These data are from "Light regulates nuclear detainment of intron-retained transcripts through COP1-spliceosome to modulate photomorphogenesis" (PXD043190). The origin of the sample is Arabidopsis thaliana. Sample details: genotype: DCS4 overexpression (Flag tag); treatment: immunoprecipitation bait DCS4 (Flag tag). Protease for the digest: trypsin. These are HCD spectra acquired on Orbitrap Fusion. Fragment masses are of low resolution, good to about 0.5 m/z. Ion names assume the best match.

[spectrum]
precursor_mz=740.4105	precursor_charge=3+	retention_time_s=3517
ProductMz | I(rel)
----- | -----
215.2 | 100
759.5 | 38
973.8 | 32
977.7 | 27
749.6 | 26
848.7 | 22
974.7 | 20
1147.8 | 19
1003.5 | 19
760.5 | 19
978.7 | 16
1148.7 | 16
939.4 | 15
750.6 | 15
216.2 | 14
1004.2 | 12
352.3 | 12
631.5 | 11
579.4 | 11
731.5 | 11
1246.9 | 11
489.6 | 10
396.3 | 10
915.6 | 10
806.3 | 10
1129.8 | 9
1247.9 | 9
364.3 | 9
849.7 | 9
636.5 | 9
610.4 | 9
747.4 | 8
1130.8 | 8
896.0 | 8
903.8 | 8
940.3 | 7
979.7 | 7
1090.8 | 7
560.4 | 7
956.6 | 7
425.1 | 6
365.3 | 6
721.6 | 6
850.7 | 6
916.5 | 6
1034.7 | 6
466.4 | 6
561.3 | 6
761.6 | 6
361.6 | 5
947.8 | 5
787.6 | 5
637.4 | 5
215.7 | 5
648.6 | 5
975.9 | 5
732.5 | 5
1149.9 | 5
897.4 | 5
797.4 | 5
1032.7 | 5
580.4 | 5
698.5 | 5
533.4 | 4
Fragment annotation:
y2+ or b2+: 215.2
y9+: 973.8
b10+: 977.7
b8+: 749.6
b9+: 848.7
y9+ 13C: 974.7
b12+: 1147.8
y20++ or b20++: 1003.5
b10+ 13C: 978.7
b12+ 13C: 1148.7
b19++: 939.4
b8+ 13C: 750.6
b3+: 352.3
b6+: 579.4
b8-H2O+: 731.5
b13+: 1246.9
b10++: 489.6
y4-H2O+: 396.3
y11+ or b12-H2O+: 1129.8
b13+ 13C: 1247.9
b9+ 13C: 849.7
b7+: 636.5
y6+: 610.4
y7+: 747.4
b18++: 903.8
b11+: 1090.8
y9-NH3+: 956.6
b9++: 425.1
a8+: 721.6
b5+: 466.4
b8-H2O+ 13C: 732.5
b6+ 13C: 580.4
Peptide matches: {"TIHGGIGLVELGVPEHPVAQPV": "secure, 99%"}
Calculated monoisotopic mass: 2218.2110 Da | Precursor mass error: -0.6 ppm | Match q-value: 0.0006 | Termini: one end was not made by the enzyme